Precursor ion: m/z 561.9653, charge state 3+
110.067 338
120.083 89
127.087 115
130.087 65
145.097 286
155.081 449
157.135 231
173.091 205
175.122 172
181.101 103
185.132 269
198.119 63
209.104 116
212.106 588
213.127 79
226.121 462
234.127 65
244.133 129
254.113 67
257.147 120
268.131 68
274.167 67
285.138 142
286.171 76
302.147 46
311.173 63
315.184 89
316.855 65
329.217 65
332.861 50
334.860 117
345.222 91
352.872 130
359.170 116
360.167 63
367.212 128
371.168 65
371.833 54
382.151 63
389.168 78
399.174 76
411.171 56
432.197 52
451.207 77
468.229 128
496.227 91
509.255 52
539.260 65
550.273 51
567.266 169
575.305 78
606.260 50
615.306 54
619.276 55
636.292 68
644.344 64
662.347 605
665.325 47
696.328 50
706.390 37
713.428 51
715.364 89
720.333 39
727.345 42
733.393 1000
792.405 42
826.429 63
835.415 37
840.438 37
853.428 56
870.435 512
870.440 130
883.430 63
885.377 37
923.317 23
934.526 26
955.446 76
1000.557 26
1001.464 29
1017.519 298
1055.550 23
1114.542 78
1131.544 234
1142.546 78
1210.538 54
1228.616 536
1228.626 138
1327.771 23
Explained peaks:
| m/z | ion |
|---|---|
| 175.122 | y_1 |
| 345.222 | y_3 |
| 575.305 | y_5 |
| 662.347 | y_6 |
| 733.393 | y_7 |
| 870.440 | y_8 |
| 1017.519 | y_9 |
| 509.255 | y_9²⁺ |
| 1131.544 | y_10 |
| 1228.616 | y_11 |
| 173.091 | b_2 |
| 244.133 | b_3 |
| 644.344 | y_6-H2O |
| 715.364 | y_7-H2O |
| 853.428 | y_8-NH3 |
| 1114.542 | y_10-NH3 |
| 155.081 | b_2-H2O |
| 226.121 | b_3-H2O |
| 145.097 | a_2 |
| 209.104 | int(HA) |
| 311.173 | int(VPN) |
| 359.170 | int(PNF) |
| 389.168 | int(ASTE) |
| 399.174 | int(NFH) |
| 496.227 | int(PNFH) |
| 567.266 | int(PNFHA) |
| 120.083 | immonium F |
Candidate peptides:
- ATALVPNFHASTEAVR [firm]
Mods: none | Molecular formula: C74H118N22O23 | Calculated monoisotopic mass: 1682.8740 Da | Cleavages seen: 11 of 15 | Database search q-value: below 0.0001 | Organism: Corynebacterium glutamicum

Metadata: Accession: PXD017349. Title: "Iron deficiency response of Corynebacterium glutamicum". The sample analysed here came from Corynebacterium glutamicum ATCC 13032. The sample: strain: ATCC 13032; genotype: wild type; material: cells; medium: glucose minimal medium; time: late exponential phase; treatment: regular iron; dose: 36 µM iron. The digestion used trypsin. Spectra from TripleTOF 6600.